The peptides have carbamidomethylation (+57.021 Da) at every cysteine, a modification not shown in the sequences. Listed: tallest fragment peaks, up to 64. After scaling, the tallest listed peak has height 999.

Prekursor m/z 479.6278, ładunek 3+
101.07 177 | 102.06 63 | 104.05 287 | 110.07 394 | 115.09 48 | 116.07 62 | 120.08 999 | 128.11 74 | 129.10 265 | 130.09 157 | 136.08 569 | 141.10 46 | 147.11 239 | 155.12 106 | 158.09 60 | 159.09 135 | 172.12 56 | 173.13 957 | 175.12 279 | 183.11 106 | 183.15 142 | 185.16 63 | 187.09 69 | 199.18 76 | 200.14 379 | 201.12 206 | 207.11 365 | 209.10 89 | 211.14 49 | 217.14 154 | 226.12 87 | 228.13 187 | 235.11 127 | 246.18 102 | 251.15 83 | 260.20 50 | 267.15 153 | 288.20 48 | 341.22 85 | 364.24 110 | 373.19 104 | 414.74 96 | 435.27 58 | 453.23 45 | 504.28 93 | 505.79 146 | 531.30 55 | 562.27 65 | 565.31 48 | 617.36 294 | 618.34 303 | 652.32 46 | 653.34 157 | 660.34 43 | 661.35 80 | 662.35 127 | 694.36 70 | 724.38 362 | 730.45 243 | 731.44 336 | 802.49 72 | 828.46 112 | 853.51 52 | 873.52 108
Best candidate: TVLLHAAPQFIVK
Certainty: very strong, 99%
Elemental formula: C69H113N17O16
Share of listed intensity explained: 42%
Backbone bonds with an ion: 6 of 12
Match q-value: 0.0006
Interpreted peaks: immonium Q (101.07), immonium H (110.07), immonium F (120.08), y1-H2O (129.10), y1-NH3 (130.09), y1 (147.11), a2 (173.13), b2-H2O (183.11), b2 (201.12), y2 (246.18), int(LLH) (364.24), int(PQF) (373.19), int(LLHA) (435.27), y9²⁺ (505.79), y5-NH3 (617.36), y7 (802.49), y8 (873.52)

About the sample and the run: The proteins had been digested by trypsin. Fragmented using HCD.